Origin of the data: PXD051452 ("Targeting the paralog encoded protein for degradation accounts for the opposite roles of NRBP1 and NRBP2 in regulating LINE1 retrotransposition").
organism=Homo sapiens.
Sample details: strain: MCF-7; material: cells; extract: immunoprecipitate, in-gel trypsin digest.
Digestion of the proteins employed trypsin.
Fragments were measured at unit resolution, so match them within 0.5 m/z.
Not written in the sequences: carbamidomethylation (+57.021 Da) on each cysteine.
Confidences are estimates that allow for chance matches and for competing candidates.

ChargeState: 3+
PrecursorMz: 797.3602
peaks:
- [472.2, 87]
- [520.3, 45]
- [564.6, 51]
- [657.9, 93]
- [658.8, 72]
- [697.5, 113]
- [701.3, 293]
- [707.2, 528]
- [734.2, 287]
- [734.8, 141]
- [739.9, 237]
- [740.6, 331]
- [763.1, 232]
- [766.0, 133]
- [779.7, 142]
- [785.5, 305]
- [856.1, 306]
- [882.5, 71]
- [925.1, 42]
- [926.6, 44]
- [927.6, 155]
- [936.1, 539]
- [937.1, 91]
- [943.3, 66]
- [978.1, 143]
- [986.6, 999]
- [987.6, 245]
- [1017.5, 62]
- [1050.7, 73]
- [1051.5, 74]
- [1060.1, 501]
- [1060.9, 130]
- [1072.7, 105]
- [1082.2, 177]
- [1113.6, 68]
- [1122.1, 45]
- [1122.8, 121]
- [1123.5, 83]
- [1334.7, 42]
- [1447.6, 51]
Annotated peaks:
- y7, 943.3
- y7²⁺, 472.2
- y9²⁺, 564.6
- y11²⁺, 697.5
- y12²⁺, 763.1
- y14²⁺, 856.1
- y15²⁺, 936.1
- y16²⁺, 986.6
- y16³⁺, 657.9
- y17²⁺, 1060.1
- y17³⁺, 707.2
- b5, 520.3
- b12, 1334.7
- b13, 1447.6
- b19²⁺, 1122.8
- y18-H2O³⁺, 734.2
- b19-H2O²⁺, 1113.6
Putative peptide: GDVFTCSVMHEALH[Oxidation]NHYTQK
Certainty: very low
Alternatives: GDVFTCSVMHEALHNH[Oxidation]YTQK, very low; GDVFTCSVM[Oxidation]HEALHNHYTQK, very low
Localization is not certain.
Measured neutral mass: 2389.059 Da